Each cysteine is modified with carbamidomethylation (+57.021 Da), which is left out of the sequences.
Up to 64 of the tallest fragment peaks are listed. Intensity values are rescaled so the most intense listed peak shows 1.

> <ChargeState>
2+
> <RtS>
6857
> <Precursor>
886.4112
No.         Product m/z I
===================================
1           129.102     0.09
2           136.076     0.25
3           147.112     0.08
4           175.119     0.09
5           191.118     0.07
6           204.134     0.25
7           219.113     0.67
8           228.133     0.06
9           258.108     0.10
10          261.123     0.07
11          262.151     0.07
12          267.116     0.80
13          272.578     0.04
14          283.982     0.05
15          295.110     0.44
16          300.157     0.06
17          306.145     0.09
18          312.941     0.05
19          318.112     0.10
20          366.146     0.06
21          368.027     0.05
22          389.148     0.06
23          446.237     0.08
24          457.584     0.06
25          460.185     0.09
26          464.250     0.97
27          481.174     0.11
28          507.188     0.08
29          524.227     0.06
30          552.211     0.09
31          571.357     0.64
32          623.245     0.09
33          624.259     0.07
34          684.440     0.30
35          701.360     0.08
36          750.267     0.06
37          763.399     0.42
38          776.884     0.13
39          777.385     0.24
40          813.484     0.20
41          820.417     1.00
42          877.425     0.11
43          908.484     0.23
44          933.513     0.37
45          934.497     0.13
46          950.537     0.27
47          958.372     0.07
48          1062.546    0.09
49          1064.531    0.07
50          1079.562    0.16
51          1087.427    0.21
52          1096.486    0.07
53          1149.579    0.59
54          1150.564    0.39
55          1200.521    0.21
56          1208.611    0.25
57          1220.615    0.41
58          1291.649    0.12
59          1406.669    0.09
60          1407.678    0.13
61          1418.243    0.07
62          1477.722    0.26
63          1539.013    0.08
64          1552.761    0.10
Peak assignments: 820.417 -> y8, 464.250 -> y4, 267.116 -> a2, 1149.579 -> y11, 295.110 -> b2, 763.399 -> y7, 1220.615 -> y12, 1477.722 -> y15, 136.076 -> imm(Y), 204.134 -> y2, 1407.678 -> y14 13C, 1291.649 -> y13, 481.174 -> b4, 258.108 -> int. ADA, 318.112 -> int. MAD, 1406.669 -> y14, 552.211 -> b5, 1062.546 -> y10, 129.102 -> y1-H2O, 623.245 -> b6, 446.237 -> y4-H2O, 147.112 -> y1, 261.123 -> int. PY, 366.146 -> b3, 389.148 -> int. MADA, 300.157 -> int. ELG
Call: YMADAASELGPTTPYGK
P(correct): 99%
Modified residues: none
Calculated mass: 1770.8135 Da
Explained intensity: 53%
From protein: Endophilin-B2 (SH3GLB2, Q9NR46)
Precursor neutral mass: 1770.808 Da
Residues whose order the peaks leave open: Y1-M2, E8-L9, P11-T13, P14-Y15
Probable second peptide in the scan: AFSEQEEHELPVLSR (2+), giving 175.119 -> y1, 219.113 -> b2, 262.151 -> y2, 306.145 -> b3, 571.357 -> y5, 684.440 -> y6, 813.484 -> y7, 950.537 -> y8, 1087.427 -> b9, 1200.521 -> b10, 1552.761 -> y13

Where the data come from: The origin of the sample is Homo sapiens. Experimental condition: material: peripheral blood mononuclear cell nuclear extract; treatment: none (nuclear proteome); extract: nuclear extract, FASP digest; method: label-free, SAX fractionation; fraction: SAX pH 6. Precursor fragmentation: HCD.